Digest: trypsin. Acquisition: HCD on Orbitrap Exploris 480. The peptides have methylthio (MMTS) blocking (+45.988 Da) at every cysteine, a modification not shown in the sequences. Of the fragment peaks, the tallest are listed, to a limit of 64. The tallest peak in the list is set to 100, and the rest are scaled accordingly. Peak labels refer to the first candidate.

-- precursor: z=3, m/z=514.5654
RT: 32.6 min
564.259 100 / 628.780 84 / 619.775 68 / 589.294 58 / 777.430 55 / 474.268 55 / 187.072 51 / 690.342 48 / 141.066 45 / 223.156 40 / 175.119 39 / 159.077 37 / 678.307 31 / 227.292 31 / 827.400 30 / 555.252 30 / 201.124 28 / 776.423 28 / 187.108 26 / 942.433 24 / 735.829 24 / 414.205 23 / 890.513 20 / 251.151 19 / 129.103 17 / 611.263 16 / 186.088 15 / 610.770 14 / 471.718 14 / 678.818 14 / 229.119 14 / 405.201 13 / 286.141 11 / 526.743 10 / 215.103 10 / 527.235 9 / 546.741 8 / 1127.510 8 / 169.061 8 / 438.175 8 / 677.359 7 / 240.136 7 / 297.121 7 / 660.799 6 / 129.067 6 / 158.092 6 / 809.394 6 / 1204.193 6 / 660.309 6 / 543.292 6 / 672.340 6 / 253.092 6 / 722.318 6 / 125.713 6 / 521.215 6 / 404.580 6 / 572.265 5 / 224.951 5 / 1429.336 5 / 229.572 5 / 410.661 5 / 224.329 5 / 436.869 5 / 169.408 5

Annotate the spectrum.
{"158.09": "y1-NH3", "159.08": "a2", "169.06": "b2-H2O", "175.12": "y1", "186.09": "GQ internal", "187.07": "b2", "187.11": "DV-CO internal", "201.12": "VE-CO internal", "215.10": "DV internal", "229.12": "VE internal", "253.09": "DH internal", "286.14": "b3", "405.20": "y7-H2O(2+)", "414.21": "y7(2+)", "438.18": "GQDH internal", "471.72": "y8(2+)", "474.27": "y4", "526.74": "y9-H2O(2+)", "527.24": "y9-NH3(2+)", "555.25": "y10-H2O(2+)", "564.26": "y10(2+)", "572.27": "y5-NH3", "589.29": "y5", "610.77": "b12-H2O(2+)", "619.78": "b12(2+)", "628.78": "y11(2+)", "690.34": "y6", "735.83": "y13(2+)", "809.39": "y7-H2O", "827.40": "y7", "942.43": "y8", "1127.51": "y10"}

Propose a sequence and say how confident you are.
{"ADVEGQDHTN[Deamidated]GIER": "firm, 99%"}

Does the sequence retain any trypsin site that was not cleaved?
The peptide contains none.

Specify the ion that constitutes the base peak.
Ion: y10(2+). m/z: 564.259. Corresponds to the last 10 residues (GQDHTNGIER), charge 2+.

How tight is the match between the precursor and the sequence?
Calc. m/z 514.5657, error -0.7 ppm.

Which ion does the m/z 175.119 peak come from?
That peak, m/z 175.119, is y1: the last residue (R), charge 1+.